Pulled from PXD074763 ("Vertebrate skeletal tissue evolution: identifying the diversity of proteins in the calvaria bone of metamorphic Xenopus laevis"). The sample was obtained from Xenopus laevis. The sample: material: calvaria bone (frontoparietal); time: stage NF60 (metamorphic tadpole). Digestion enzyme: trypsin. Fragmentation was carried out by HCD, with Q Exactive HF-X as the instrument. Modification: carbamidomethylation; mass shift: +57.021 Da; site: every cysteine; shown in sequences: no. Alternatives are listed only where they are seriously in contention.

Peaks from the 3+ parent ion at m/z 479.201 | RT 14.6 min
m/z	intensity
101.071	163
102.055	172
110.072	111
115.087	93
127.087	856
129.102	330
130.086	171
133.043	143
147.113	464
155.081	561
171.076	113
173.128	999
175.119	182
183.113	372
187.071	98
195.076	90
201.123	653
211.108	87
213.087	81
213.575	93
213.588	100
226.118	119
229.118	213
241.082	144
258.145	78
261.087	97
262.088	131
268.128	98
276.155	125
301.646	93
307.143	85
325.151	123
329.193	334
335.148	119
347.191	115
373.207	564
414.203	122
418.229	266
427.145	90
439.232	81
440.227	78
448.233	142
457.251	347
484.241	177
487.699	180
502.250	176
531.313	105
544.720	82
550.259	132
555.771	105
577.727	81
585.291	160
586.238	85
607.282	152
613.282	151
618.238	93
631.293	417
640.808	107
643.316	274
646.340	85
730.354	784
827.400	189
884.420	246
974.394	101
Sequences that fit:
1. SIM(ox)NGGCDHLCR [99%]
Mods: oxidation on M3; Formula: C54H90N20O20S3; Monoisotopic mass: 1434.5802 Da; Explained intensity: 26%; Precursor neutral mass: 1434.581 Da; Peptide ends: one end was not made by the enzyme; Order not fixed by the main ion series: S1-I2, G5-D8
Fragment annotation: {"y1": 175.119, "y2": 335.148, "y3": 448.233, "y4": 585.291, "y8": 974.394, "y8(2+)": 487.699, "y9(2+)": 544.720, "y10(2+)": 618.238, "b2": 201.123, "y10-CH4SO(2+)": 586.238, "b2-H2O": 183.113, "a2": 173.128, "immonium H": 110.072, "immonium C(cam)": 133.043}